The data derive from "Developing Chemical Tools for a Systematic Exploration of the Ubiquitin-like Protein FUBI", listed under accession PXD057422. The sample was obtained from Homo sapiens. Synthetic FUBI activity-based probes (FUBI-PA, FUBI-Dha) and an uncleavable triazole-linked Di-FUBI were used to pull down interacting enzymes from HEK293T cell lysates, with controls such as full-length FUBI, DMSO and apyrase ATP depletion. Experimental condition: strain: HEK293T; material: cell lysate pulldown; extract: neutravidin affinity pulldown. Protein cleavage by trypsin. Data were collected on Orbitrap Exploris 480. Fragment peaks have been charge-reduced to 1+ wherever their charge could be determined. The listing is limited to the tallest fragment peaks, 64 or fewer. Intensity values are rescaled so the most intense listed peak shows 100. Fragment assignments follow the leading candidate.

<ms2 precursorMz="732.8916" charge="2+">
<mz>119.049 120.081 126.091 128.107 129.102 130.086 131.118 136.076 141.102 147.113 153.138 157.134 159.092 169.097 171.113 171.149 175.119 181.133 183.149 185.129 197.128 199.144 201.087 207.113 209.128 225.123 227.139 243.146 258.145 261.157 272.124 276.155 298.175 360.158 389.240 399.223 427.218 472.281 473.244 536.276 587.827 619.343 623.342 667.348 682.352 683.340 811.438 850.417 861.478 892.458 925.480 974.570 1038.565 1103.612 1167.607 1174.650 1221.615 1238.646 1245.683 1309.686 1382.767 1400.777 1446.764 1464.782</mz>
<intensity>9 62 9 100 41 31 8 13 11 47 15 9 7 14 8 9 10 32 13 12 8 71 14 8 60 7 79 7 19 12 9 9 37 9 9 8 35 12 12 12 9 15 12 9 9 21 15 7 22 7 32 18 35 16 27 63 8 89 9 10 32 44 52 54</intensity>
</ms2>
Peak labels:
147.113 y1 +K
276.155 y2 +E
389.240 y3 +L
536.276 y4 +M(+15.99)
683.340 y5 +F
811.438 y6 +K
925.480 y7 +N
1038.565 y8 +L
1167.607 y9 +E
1238.646 y10 +A
1309.686 y11 +A
227.139 b2 +(+42.01)-LA
298.175 b3 +A
427.218 b4 +E
129.102 y1-H2O
130.086 y1-NH3
258.145 y2-H2O
619.343 y5-CH4SO
861.478 y7-CH4SO
974.570 y8-CH4SO
1103.612 y9-CH4SO
1174.650 y10-CH4SO
1221.615 y10-NH3
1245.683 y11-CH4SO
209.128 b2-H2O
128.107 a1
199.144 a2
399.223 a4
1464.782 prec
201.087 int AE
243.146 int NK
272.124 int AAE
120.081 imm. F
Best hit: (+42.01)-LAAELNKFM(+15.99)LEK, 0.90
PTMs: acetylation on the N-terminus and oxidation on M9 | Precursor mass error: -0.5 ppm | Matched intensity: 72% | From protein: Propionyl-CoA carboxylase alpha chain, mitochondrial (PCCA, P05165) | Location: 642-653 | Precursor neutral mass: 1463.769 Da | Order not fixed by the main ion series: none